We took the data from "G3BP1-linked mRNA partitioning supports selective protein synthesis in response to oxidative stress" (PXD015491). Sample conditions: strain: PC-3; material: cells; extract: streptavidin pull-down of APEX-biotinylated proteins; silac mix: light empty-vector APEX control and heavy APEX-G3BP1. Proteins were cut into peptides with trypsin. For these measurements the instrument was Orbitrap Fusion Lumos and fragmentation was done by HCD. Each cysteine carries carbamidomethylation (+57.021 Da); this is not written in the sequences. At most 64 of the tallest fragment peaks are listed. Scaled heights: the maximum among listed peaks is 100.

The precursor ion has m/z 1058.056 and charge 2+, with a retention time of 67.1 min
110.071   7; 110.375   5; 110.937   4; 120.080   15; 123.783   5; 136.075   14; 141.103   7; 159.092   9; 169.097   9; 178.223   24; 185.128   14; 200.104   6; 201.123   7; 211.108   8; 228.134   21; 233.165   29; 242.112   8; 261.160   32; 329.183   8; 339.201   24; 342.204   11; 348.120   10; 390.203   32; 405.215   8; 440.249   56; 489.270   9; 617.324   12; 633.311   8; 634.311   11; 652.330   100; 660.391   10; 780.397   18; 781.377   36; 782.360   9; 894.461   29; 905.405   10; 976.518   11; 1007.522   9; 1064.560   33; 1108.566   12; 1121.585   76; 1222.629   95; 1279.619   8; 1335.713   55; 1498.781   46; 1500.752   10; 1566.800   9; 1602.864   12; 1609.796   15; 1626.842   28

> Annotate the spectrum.
y1 +R[Label:13C(6)15N(4)] (185.128), y3 +PG (339.201), y4 +T (440.249), y6 +PD (652.330), y7 +E (781.377), y8 +I (894.461), y10 +GL (1064.560), y11 +G (1121.585), y12 +T (1222.629), y13 +L (1335.713), y14 +Y (1498.781), y15 +Q (1626.842), b2 +FL (261.160), b3 +E (390.203), b4 +V (489.270), b5 +Q (617.324), b6 +Y (780.397), b10 (1108.566), y6-H2O (634.311), y15-NH3 (1609.796), b8-H2O (976.518), a2 (233.165), int VQ (228.134), int LTGG (329.183), int LEV (342.204), int QYL (405.215), immonium F (120.080), immonium Y (136.075)

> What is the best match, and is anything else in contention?
FLEVQYLTGGLIEPDTPGR[Label:13C(6)15N(4)], probability 0.99